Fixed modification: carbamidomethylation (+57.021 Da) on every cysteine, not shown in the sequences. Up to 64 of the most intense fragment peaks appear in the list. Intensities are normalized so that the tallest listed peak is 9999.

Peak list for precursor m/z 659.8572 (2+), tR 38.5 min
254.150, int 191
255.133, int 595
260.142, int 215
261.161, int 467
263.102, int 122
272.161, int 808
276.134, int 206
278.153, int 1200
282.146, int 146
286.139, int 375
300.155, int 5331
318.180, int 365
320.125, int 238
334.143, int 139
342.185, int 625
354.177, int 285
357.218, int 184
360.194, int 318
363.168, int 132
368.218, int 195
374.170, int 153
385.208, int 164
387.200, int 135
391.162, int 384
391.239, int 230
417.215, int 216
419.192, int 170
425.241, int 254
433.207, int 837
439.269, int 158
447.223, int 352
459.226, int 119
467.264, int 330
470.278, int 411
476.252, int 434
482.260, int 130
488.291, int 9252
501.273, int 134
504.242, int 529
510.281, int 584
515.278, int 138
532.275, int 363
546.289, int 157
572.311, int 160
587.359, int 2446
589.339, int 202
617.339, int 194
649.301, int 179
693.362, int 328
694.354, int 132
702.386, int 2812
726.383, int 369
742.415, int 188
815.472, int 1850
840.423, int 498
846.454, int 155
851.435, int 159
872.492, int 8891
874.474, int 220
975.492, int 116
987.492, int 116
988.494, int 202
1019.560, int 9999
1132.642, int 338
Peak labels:
278.153: y2
391.239: y3
488.291: y4
587.359: y5
702.386: y6
815.472: y7
872.492: y8
1019.560: y9
510.281: y9++
1132.642: y10
300.155: b3
447.223: b4
504.242: b5
260.142: y2-H2O
470.278: y4-H2O
501.273: y9-H2O++
282.146: b3-H2O
272.161: a3
476.252: a5
261.161: internal IF
286.139: internal GLD
318.180: internal IFG
342.185: internal PLM
385.208: internal GLDV
425.241: internal LDVP
433.207: internal FGLD
Candidates, best first:
  DAIFGLDVPLMK (0.99)
Modified residues: none
Formula: C61H99N13O17S
Calculated mass: 1317.7003 Da
Error: -0.3 ppm
Share of listed intensity explained: 86%
Bonds covered: 9 of 11
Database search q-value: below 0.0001
Organism: Myxococcus xanthus
Stretches of unproven order: D1-A2, M11-K12

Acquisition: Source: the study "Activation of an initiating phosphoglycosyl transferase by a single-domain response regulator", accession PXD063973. The sample was prepared from Myxococcus xanthus DK 1622. Protease used: trypsin. Measured on Orbitrap Exploris 480 (HCD).